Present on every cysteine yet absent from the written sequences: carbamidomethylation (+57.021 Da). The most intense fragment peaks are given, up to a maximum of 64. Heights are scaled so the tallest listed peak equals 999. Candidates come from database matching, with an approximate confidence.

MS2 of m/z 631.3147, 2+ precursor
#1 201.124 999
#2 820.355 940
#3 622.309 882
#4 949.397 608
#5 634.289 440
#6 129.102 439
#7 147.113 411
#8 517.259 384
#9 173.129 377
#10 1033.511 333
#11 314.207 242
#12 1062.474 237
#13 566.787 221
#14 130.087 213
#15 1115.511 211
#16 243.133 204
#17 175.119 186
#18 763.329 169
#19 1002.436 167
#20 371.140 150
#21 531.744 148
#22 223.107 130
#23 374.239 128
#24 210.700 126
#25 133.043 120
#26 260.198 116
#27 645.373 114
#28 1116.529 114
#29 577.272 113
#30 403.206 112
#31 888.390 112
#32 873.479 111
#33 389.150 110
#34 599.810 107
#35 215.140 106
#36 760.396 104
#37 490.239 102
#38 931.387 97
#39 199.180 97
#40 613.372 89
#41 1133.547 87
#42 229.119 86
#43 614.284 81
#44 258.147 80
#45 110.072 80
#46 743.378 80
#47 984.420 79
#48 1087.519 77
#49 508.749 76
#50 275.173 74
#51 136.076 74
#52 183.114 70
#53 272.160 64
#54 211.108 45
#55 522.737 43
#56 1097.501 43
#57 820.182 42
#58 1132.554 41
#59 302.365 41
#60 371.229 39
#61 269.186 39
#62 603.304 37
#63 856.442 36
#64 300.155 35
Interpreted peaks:
a2 201.124
precursor-H2O++ 622.309
y1-H2O 129.102
y1 147.113
y8++ 517.259
y8 1033.511
y1-NH3 130.087
b9 1115.511
b8 1002.436
b3-H2O 371.140
y3 374.239
Imm-C(cam) 133.043
y2 260.198
y5 645.373
b7 888.390
y7 873.479
b3 389.150
y6 760.396
b2 229.119
b8-H2O 984.420
a9 1087.519
y8-NH3++ 508.749
b2-H2O 211.108
b9-H2O 1097.501
Plausible peptides:
#1 EVCIDRDNLK [0.99]
Calculated monoisotopic mass: 1260.6132 Da
Precursor mass error: +1.3 ppm
Intensity explained: 48%
Backbone bonds with an ion: 7 of 9
Species: Homo sapiens
Neutral mass: 1260.615 Da
Order taken from the database: E1-V2, R6-D7

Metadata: The analysed material came from Homo sapiens. Recorded for this sample: material: cultured breast cancer cells. Enzyme used for proteolysis: trypsin. Precursor fragmentation: HCD.